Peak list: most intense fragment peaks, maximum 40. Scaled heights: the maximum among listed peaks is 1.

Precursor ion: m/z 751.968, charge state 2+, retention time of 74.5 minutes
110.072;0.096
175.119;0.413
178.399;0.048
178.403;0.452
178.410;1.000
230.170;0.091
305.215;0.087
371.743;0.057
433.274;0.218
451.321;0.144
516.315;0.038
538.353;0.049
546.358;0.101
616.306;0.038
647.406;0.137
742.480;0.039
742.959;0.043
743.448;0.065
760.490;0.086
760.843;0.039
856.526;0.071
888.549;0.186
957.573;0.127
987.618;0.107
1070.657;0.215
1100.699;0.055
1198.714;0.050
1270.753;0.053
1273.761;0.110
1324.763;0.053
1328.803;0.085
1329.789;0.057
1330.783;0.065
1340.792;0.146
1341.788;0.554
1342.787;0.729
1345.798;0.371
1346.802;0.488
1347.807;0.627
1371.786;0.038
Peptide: [+304.2071]-QLTIQVLLDR - confident
Mods: a TMTpro tag on the N-terminus
Chemical formula: C61[13C]7H120N16[15N]2O19
Calculated mass: 1501.9153 Da
Matched intensity: 28%
Cleavages seen: 8 of 9
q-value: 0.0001
Protein: Vacuolar protein sorting-associated protein 16 homolog (VPS16, Q9H269)
Location: 447-456
Neutral mass: 1501.921 Da
Explained peaks:
mz,ion
175.119,y1
433.274,b1
1070.657,y9
888.549,b5
647.406,b3
957.573,y8
987.618,b6
546.358,b2
305.215,tag ion
760.490,b4
1328.803,b9
856.526,y7
743.448,y6
1100.699,b7
742.959,precursor-H2O(2+)
742.480,b4-H2O
516.315,y4

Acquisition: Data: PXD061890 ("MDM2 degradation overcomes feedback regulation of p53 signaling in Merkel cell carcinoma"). Sample: Homo sapiens. Proteins were proteolysed with trypsin. MS instrument: Orbitrap Fusion Lumos | fragmentation: HCD.